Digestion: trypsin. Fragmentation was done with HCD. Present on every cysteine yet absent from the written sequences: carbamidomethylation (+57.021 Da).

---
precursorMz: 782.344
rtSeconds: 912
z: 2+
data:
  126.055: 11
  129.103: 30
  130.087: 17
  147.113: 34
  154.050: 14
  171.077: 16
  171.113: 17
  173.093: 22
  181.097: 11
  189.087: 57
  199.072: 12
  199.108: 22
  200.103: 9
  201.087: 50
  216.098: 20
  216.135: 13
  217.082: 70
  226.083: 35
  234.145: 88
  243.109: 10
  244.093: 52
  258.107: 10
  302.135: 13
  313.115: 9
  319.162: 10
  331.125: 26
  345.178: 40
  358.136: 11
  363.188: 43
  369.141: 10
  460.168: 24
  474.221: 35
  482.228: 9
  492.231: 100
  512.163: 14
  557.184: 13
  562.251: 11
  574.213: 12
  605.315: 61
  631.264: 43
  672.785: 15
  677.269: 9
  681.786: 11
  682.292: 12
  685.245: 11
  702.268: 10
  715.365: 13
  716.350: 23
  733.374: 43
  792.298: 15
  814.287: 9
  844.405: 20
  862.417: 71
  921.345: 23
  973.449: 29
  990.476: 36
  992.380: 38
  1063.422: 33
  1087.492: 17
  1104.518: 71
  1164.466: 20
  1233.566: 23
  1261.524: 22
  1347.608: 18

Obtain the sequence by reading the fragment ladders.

Precursor m/z 782.344 at 2+ works out to 1562.673 Da neutral mass.

y series, C-terminal residue first, counted from water plus a proton (19.018):
y1 147.113: +128.095 = K
y2 234.145: +87.032 = S
y3 363.188: +129.043 = E
y4 492.231: +129.043 = E
y5 605.315: +113.084 = L/I
y6 733.374: +128.059 = Q
y7 862.417: +129.043 = E
y8 990.476: +128.059 = Q
y9 1104.518: +114.042 = N
y10 1233.566: +129.048 = E
y11 1347.608: +114.042 = N
What remains between the final y ion and the whole peptide (MH+)? 216.07 = a gap (could be D + T, or E + S, in either order)

Beginning at a proton (1.007), read the b ions from the N-terminus:
b2 217.082: +216.075 = a gap (could be D + T, or E + S, in either order)
b3 331.125: +114.043 = N
b4 460.168: +129.043 = E
b5 574.213: +114.045 = N
b6 702.268: +128.055 = Q

Partial sequence: <216.075>NENQEQLEESK. L is written for L/I.

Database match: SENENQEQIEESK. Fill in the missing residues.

216.075: SE, 216.075 by calculation
Its calculated mass is 1562.670 Da, and the precursor gives 1562.673.

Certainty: 99%
Marked peaks: {"y4": 492.23, "y2": 234.15, "y9": 1104.52, "y7": 862.42, "b2": 217.08, "y5": 605.32, "a2": 189.09, "int. EN": 244.09, "y3": 363.19, "y6": 733.37, "y3-H2O": 345.18, "y8": 990.48, "y4-H2O": 474.22, "int. EN-H2O": 226.08, "y1": 147.11, "y1-H2O": 129.10, "y8-NH3": 973.45, "b3": 331.13, "b4": 460.17, "y10": 1233.57, "y6-NH3": 716.35, "y7-H2O": 844.41, "int. EN-CO": 216.10, "y11": 1347.61, "y1-NH3": 130.09, "y9-NH3": 1087.49, "b5-NH3": 557.18, "y6-H2O": 715.37, "y2-H2O": 216.14, "b2-H2O": 199.07, "b5": 574.21, "int. NEN": 358.14, "b6-NH3": 685.25, "int. NQ": 243.11, "b6": 702.27, "int. QE": 258.11, "b7-NH3": 814.29, "b3-H2O": 313.12}